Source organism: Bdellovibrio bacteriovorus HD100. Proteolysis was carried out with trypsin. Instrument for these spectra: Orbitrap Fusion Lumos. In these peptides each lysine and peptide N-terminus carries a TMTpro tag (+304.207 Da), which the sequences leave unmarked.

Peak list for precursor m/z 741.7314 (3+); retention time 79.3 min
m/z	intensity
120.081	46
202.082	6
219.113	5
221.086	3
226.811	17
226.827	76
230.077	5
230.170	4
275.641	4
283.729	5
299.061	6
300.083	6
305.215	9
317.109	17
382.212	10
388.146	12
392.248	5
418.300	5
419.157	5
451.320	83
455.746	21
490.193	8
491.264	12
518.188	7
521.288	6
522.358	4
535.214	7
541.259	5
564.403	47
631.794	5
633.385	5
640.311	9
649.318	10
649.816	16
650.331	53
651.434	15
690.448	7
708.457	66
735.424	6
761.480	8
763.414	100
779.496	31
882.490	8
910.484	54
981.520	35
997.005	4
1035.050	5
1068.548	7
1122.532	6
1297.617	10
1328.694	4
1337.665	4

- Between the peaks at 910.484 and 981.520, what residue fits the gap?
  Taking the difference yields 71.036, in agreement with alanine (A), residue mass 71.037.

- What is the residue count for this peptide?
  Its length is 15 residues.

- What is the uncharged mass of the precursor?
  The value is 2222.172 Da, the product of (m/z − 1.00728) and 3.

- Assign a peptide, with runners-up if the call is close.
  SEELFASNDFAGSLK
Posterior probability: 99%

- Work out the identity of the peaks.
  120.081 immonium F | 202.082 int(SN) | 219.113 int(FA) | 230.077 int(ND) | 305.215 intact tag | 317.109 int(SND) | 388.146 int(ASND) | 392.248 b1 | 451.320 y1 | 521.288 b2 | 564.403 y2 | 650.331 b3 | 651.434 y3 | 690.448 y4-H2O | 708.457 y4 | 735.424 a4 | 761.480 y5-H2O | 763.414 b4 | 779.496 y5 | 882.490 a5 | 910.484 b5 | 981.520 b6 | 1068.548 b7 | 1297.617 b9

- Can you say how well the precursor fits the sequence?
  With a calculated m/z of 741.7311, the error comes to +0.3 ppm.